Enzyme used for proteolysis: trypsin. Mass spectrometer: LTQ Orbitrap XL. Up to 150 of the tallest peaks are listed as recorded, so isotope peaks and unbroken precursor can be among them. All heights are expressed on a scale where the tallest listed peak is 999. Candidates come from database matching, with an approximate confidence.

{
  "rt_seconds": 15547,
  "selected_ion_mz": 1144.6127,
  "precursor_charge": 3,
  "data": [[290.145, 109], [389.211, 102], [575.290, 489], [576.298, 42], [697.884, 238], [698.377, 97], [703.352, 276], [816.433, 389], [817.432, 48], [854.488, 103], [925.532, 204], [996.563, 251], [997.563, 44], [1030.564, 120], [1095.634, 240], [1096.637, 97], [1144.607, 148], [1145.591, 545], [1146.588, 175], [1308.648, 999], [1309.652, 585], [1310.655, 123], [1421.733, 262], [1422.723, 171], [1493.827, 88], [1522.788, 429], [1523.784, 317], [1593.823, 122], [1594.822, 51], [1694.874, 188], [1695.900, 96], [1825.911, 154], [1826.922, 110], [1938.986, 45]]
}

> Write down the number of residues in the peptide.
31 residues.

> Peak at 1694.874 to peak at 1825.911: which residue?
The peaks are 131.037 apart, matching methionine (M) with residue mass 131.040.

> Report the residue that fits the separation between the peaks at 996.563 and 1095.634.
The gap amounts to 99.071; the matching residue is valine (V) at residue mass 99.068.

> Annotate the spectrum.
- y2, 290.145
- y3, 389.211
- y4, 575.290
- y4 isotope, 576.298
- b14++, 697.884
- y5, 703.352
- y6, 816.433
- y6 isotope, 817.432
- b8, 854.488
- b9, 925.532
- b10, 996.563
- b10 isotope, 997.563
- y8, 1030.564
- b11, 1095.634
- b11 isotope, 1096.637
- prec+++, 1144.607
- y10, 1308.648
- y10 isotope, 1309.652
- y10 2nd isotope, 1310.655
- y11, 1421.733
- b15, 1493.827
- y12, 1522.788
- y12 isotope, 1523.784
- y13, 1593.823
- y13 isotope, 1594.822
- y14, 1694.874
- y15, 1825.911
- y15 isotope, 1826.922
- y16, 1938.986

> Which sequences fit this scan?
VALKEAELAAVNQGVIMTATLYDTLLQWVDR [near certain, 99%]

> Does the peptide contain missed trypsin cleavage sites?
The sequence shows 1: after K4.